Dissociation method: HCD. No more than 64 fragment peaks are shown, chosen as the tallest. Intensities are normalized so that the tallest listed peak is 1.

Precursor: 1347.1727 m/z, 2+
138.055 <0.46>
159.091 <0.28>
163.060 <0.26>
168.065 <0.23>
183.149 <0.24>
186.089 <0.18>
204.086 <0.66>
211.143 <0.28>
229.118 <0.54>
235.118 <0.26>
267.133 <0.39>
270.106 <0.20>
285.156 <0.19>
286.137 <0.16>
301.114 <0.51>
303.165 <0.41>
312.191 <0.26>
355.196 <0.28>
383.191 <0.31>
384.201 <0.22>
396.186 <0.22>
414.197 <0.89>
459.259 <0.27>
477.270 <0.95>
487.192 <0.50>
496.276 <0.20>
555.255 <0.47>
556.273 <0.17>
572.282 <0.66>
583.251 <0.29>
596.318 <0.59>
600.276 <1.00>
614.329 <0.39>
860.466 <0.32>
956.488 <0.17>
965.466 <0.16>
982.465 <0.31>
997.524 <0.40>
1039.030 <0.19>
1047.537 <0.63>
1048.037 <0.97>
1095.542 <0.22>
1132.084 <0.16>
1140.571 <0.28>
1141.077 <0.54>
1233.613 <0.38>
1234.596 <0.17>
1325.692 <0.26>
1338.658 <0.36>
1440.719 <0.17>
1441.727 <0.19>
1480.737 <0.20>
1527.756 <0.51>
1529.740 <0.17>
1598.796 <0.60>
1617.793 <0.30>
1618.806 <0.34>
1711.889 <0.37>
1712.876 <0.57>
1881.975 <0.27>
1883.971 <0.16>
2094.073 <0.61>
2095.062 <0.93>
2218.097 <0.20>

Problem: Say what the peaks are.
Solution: 267.133 = y2 +TF | 477.270 = y4 +PL | 614.329 = y5 +H | 860.466 = y7 +FV | 997.524 = y8 +H | 1325.692 = y11 +NTL | 1440.719 = y12 +D | 1527.756 = y13 +S | 1598.796 = y14 +A | 1711.889 = y15 +L | 1881.975 = y17 +GL | 2094.073 = y19 +PD | 1047.537 = y19²⁺ | 1140.571 = y20²⁺ +W | 229.118 = b2 +LD | 286.137 = b3 +G | 414.197 = b4 +Q | 600.276 = b5 +W | 982.465 = b9 | 1095.542 = b10 +L | 459.259 = y4-H2O | 596.318 = y5-H2O | 1039.030 = y19-NH3²⁺ | 396.186 = b4-H2O | 583.251 = b5-NH3 | 572.282 = a5 | 1338.658 = precursor-NH3²⁺ | 183.149 = PL-CO internal | 211.143 = PL internal | 235.118 = HP internal | 270.106 = PDG internal | 301.114 = DGQ internal | 312.191 = PLT internal | 383.191 = PDGL internal | 384.201 = HFV internal | 487.192 = DGQW internal | 496.276 = PDGLL internal | 159.091 = immonium W | 1048.037 = y19²⁺ M+1 | 1141.077 = y20²⁺ M+1 | 1441.727 = y12 M+1 | 2095.062 = y19 M+1

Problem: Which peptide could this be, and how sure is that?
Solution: LDGQWPDGLLASDNTLHFVHPLTF, probability 99%